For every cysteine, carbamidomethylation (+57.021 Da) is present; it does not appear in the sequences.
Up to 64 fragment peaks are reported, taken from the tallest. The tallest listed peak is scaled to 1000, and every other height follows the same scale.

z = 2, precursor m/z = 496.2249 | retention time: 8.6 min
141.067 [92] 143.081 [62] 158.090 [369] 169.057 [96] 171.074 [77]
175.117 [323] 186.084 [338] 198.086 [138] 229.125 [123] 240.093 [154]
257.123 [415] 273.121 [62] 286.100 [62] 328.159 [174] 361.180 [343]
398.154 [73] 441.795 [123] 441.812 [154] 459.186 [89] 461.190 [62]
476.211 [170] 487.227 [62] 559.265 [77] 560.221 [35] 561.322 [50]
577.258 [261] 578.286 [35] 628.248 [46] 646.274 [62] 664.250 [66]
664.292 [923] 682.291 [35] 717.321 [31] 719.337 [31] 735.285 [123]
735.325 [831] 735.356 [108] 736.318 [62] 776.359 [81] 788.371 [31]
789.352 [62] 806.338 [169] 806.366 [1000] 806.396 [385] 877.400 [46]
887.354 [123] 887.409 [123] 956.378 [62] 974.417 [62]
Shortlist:
#1 NAAASTDADR | firm
Mods: none
Chemical formula: C37H62N14O18
Calculated mass: 990.4367 Da
Backbone bonds with an ion: 8 of 9
Order taken from the database: A8-D9
Assigned peaks:
141.067 [92] [?] 143.081 [62] [internal-AA] 158.090 [369] [a2] 169.057 [96] [?] 171.074 [77] [?]
175.117 [323] [y1] 186.084 [338] [b2] 198.086 [138] [?] 229.125 [123] [?] 240.093 [154] [?]
257.123 [415] [b3] 273.121 [62] [y2-NH3] 286.100 [62] [?] 328.159 [174] [b4] 361.180 [343] [y3]
398.154 [73] [?] 441.795 [123] [?] 441.812 [154] [?] 459.186 [89] [y4-NH3] 461.190 [62] [?]
476.211 [170] [y4] 487.227 [62] [precursor-H2O^2] 559.265 [77] [?] 560.221 [35] [y5-NH3] 561.322 [50] [?]
577.258 [261] [y5] 578.286 [35] [?] 628.248 [46] [?] 646.274 [62] [y6-H2O] 664.250 [66] [?]
664.292 [923] [y6] 682.291 [35] [?] 717.321 [31] [y7-H2O] 719.337 [31] [?] 735.285 [123] [?]
735.325 [831] [y7] 735.356 [108] [?] 736.318 [62] [?] 776.359 [81] [?] 788.371 [31] [?]
789.352 [62] [y8-NH3] 806.338 [169] [?] 806.366 [1000] [y8] 806.396 [385] [?] 877.400 [46] [y9]
887.354 [123] [?] 887.409 [123] [?] 956.378 [62] [?] 974.417 [62] [?]

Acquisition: Sample conditions: organism: Mycobacterium bovis BCG; medium: Sauton medium; extract: SDS-PAGE gel band, in-gel trypsin digest. Protease for the digest: trypsin. Instrument for these spectra: TripleTOF 5600.